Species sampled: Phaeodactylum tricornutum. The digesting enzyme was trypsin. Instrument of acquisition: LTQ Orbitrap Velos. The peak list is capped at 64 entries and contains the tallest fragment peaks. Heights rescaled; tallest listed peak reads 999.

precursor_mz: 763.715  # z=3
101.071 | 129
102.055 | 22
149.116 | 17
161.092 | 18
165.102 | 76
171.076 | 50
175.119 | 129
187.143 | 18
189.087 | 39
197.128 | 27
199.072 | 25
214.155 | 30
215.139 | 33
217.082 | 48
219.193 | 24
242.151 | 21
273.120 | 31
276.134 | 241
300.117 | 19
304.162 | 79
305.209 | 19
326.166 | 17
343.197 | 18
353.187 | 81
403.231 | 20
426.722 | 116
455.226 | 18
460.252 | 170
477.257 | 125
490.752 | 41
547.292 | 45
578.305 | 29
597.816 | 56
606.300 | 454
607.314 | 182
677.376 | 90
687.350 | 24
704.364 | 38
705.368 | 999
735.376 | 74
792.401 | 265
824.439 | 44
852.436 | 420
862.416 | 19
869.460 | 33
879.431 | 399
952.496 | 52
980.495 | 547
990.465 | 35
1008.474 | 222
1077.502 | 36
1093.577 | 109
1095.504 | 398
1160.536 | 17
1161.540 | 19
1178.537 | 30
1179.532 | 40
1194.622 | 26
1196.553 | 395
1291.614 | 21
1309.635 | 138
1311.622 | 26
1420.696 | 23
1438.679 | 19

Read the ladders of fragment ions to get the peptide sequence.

Precursor (3+) at m/z 763.715: neutral mass 2288.123 Da.

Reading from the C-terminal end, the y series starts at water plus a proton (19.018):
y1 175.119: +156.101 = R
y2 304.162: +129.043 = E
y3 403.231: +99.069 = V
y4 460.252: +57.021 = G
y5 607.314: +147.062 = F
y6 735.376: +128.062 = Q
y7 792.401: +57.025 = G
y8 879.431: +87.030 = S
y9 1008.474: +129.043 = E
y10 1095.504: +87.030 = S
y11 1196.553: +101.049 = T
y12 1309.635: +113.082 = L/I
MH+ minus the last y ion: 979.50 = an unresolved gap

The b-ion series, read from the N-terminus, with a start of 1.007 (one proton):
b2 477.257: +476.250 = a gap (could be D + G, after taking off the terminal +304.21, in either order)
b3 606.300: +129.043 = E
b4 705.368: +99.068 = V
b5 852.436: +147.068 = F
b6 980.495: +128.059 = Q
b7 1093.577: +113.082 = L/I
b8 1194.622: +101.045 = T

These steps get as far as [476.250 Da]EVFQLTSESGQFGVER, leaving the gaps open. Any L could be I.

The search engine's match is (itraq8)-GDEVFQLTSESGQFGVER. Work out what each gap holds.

(itraq8)-GD weighs 476.254, for the gap of 476.250.
Calculated mass 2288.123 Da; observed 2288.123 Da.

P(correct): 99%
Fragment annotation:
  101.071 Imm-Q
  102.055 Imm-E
  161.092 TS-CO internal
  171.076 TS-H2O internal
  175.119 y1
  187.143 LT-CO internal
  189.087 TS internal
  197.128 LT-H2O internal
  199.072 SE-H2O internal
  214.155 QL-CO internal
  215.139 LT internal
  217.082 SE internal
  242.151 QL internal
  273.120 SGQ internal
  276.134 FQ internal
  304.162 y2
  343.197 QLT internal
  403.231 y3
  460.252 y4
  477.257 b2
  578.305 a3
  606.300 b3
  607.314 y5
  677.376 a4
  687.350 b4-H2O
  705.368 b4
  735.376 y6
  792.401 y7
  824.439 a5
  852.436 b5
  862.416 y8-NH3
  879.431 y8
  952.496 a6
  980.495 b6
  990.465 y9-H2O
  1008.474 y9
  1077.502 y10-H2O
  1093.577 b7
  1095.504 y10
  1178.537 y11-H2O
  1179.532 y11-NH3
  1194.622 b8
  1196.553 y11
  1291.614 y12-H2O
  1309.635 y12